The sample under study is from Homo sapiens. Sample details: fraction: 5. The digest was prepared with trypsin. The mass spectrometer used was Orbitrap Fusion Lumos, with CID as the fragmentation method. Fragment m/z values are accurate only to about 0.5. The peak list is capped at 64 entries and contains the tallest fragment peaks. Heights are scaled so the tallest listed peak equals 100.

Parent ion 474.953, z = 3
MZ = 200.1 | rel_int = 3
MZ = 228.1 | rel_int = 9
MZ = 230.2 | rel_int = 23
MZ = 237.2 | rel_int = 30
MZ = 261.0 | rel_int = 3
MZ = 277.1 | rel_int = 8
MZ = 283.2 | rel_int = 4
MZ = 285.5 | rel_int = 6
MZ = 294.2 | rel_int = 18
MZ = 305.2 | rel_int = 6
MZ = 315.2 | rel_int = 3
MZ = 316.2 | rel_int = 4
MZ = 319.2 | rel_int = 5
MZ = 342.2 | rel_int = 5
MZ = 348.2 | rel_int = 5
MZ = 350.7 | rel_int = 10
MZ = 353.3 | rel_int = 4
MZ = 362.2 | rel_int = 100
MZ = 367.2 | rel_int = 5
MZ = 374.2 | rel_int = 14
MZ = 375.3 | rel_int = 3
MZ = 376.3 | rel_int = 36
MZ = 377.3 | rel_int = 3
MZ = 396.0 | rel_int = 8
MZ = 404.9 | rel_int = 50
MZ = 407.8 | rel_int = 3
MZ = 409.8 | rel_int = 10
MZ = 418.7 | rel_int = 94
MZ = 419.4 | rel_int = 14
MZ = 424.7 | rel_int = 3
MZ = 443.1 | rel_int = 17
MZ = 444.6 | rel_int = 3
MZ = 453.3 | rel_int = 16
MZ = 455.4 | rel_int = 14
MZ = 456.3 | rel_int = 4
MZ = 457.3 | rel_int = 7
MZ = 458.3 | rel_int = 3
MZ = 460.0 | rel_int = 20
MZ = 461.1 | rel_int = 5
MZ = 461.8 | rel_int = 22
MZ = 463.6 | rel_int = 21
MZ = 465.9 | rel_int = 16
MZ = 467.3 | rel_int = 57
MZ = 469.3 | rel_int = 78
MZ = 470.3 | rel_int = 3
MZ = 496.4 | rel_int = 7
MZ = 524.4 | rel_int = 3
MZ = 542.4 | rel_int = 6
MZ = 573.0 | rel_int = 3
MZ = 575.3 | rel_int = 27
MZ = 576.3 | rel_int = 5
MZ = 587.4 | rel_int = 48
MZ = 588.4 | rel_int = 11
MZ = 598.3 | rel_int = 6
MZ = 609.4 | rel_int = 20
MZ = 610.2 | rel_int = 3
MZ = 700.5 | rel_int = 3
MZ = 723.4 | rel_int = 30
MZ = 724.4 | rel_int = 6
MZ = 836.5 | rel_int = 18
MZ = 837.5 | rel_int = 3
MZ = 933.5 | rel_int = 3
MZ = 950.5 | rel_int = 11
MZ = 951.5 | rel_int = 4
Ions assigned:
m/z 237.2: y2++
m/z 294.2: y3++
m/z 305.2: b3++
m/z 350.7: y4++
m/z 362.2: b4++
m/z 367.2: b1
m/z 376.3: y1
m/z 377.3: y1 iso1
m/z 407.8: y5++
m/z 409.8: b5-H2O++
m/z 418.7: b5++
m/z 455.4: y2-H2O
m/z 469.3: parent-H2O+++
m/z 496.4: b2
m/z 524.4: b7++
m/z 587.4: y3
m/z 588.4: y3 iso1
m/z 609.4: b3
m/z 610.2: b3 iso1
m/z 700.5: y4
m/z 723.4: b4
m/z 724.4: b4 iso1
m/z 836.5: b5
m/z 837.5: b5 iso1
m/z 950.5: b6
m/z 951.5: b6 iso1
Top hit: [TMT6plex]-HELNINPK[TMT6plex] 99%
Molecular formula: C58[13C]8H109N15[15N]2O17; Matched intensity: 58%; Bond coverage: 7 of 7; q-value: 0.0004; Source protein: Prolyl 3-hydroxylase 2 (P3H2, Q8IVL5); Species: Homo sapiens; Measured neutral mass: 1421.837 Da; Order not shown by the fragments: none